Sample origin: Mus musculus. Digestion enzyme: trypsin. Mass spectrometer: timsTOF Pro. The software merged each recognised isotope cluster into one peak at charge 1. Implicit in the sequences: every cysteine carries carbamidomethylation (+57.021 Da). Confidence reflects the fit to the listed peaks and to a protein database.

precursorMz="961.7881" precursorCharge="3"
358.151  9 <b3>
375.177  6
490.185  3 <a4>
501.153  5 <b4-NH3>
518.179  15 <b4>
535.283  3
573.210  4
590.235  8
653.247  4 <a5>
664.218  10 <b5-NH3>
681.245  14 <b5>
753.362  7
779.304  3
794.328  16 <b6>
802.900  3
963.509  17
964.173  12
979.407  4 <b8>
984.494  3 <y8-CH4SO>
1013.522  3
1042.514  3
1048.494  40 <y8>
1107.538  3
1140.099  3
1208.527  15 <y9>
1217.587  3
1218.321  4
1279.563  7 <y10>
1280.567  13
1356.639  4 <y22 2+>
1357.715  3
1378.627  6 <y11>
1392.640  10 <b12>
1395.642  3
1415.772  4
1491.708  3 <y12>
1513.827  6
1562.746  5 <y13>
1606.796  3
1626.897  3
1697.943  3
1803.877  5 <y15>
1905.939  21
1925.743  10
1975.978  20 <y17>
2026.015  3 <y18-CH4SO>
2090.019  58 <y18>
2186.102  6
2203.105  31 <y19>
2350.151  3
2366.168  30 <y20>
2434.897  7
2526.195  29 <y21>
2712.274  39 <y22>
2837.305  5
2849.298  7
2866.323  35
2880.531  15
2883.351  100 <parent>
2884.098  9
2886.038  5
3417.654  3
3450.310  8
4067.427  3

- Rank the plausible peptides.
  GNWCYINATLQALVACPPM[+15.9949]YHLM[+15.9949]K
Reliability: 0.99

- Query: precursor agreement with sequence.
  +1.7 ppm, based on a calculated m/z of 961.7865.

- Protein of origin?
  Ubiquitin carboxyl-terminal hydrolase 10 (Usp10, P52479), residues 415 to 438.

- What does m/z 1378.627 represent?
  It is y11 at m/z 1378.627: the last 11 residues (VACPPMYHLMK), charge 1+.